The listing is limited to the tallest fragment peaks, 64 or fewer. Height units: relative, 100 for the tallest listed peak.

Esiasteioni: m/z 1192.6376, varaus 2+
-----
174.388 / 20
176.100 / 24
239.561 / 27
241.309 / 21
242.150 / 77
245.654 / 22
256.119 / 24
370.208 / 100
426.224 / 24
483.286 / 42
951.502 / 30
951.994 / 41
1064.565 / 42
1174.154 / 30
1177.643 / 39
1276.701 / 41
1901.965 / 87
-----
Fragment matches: 1064.57 -> y9; 1177.64 -> y10 +L; 1276.70 -> y11 +V; 1901.97 -> y17; 951.50 -> y17++; 242.15 -> b2 +LQ; 370.21 -> b3 +Q; 483.29 -> b4 +L
Proposed peptide: LQQLPQGDLDVLFSNIDDIIK
Conf.: very likely, 90%
Chemical formula: C107H174N26O35 | Calculated monoisotopic mass: 2383.2635 Da | Bond coverage: 6 of 20 | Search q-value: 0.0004

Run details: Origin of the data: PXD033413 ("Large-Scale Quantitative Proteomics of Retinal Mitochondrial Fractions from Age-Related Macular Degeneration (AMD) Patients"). organism=Homo sapiens. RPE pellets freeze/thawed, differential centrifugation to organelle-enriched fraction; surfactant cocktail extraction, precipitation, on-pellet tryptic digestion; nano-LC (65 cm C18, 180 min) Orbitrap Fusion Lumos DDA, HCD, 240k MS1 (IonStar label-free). Experimental condition: material: retinal pigment epithelium, organelle-enriched fraction; clinical group: early AMD (Minnesota Grading System stage 2). Proteolysis was carried out with trypsin. Measurements were performed with Orbitrap Fusion Lumos as the instrument.